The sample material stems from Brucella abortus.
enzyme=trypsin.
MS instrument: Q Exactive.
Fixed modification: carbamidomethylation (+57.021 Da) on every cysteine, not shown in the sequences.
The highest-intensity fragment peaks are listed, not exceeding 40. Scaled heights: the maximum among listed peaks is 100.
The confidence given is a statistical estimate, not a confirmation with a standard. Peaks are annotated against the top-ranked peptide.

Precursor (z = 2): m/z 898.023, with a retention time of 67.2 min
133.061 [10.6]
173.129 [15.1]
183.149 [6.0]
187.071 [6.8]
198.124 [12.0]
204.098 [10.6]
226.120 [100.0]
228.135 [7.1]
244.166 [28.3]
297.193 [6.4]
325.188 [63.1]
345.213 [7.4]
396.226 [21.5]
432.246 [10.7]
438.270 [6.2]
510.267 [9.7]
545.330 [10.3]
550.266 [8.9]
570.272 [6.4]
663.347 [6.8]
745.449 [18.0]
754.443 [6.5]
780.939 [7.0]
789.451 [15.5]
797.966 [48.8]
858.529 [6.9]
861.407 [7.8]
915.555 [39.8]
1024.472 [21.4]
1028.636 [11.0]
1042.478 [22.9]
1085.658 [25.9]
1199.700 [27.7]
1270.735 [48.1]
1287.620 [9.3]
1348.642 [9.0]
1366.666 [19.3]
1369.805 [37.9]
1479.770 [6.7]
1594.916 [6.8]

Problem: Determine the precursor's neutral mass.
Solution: Multiplying (m/z − 1.00728) by 2 gives a neutral mass of 1794.031 Da.

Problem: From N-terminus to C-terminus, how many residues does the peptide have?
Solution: 18 amino acid residues.

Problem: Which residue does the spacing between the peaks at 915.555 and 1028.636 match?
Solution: Measured gap 113.081 versus residue mass 113.084: a match to leucine or isoleucine (L/I).

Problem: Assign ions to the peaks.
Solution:
- 244.166: y2 +PK
- 345.213: y3 +T
- 432.246: y4 +S
- 545.330: y5 +L
- 745.449: y7 +SI
- 858.529: y8 +I
- 915.555: y9 +G
- 1028.636: y10 +L
- 1085.658: y11 +G
- 1199.700: y12 +N
- 1270.735: y13 +A
- 1369.805: y14 +V
- 1594.916: y16 +PQ
- 797.966: y16++
- 789.451: y16-NH3++
- 173.129: a2
- 198.124: int. PQ-CO
- 226.120: int. PQ
- 228.135: int. QV
- 325.188: int. PQV
- 396.226: int. PQVA
- 438.270: int. IPQV
- 510.267: int. PQVAN

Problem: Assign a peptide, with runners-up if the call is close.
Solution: SIPQVANGLGISILSTPK (near certain)

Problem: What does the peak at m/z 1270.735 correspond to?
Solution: The ion y13 gives the peak at m/z 1270.735; it corresponds to the last 13 residues (ANGLGISILSTPK), charge 1+.

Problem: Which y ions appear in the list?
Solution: y2, y3, y4, y5, y7, y8, y9, y10, y11, y12, y13, y14 and y16.